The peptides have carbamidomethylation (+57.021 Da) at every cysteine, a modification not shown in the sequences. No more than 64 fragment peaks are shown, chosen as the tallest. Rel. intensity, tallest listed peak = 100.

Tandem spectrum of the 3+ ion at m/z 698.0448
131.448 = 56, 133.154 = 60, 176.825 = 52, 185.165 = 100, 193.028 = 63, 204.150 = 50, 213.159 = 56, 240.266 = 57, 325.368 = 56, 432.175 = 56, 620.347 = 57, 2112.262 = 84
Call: VLVIANGAAYGNESLFNALR - about even
Neutral mass: 2091.113 Da
What each peak is: 185.17 is a2, 213.16 is b2, 620.35 is y5

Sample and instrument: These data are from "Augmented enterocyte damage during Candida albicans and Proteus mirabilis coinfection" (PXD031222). Species listed for the study: Candida albicans and Proteus mirabilis HI4320. Experimental condition: strain: HI4320; medium: KBM cell culture medium; treatment: none (unconditioned medium); time: 5 h. The enzyme used for digestion was trypsin. MS instrument: Q Exactive HF.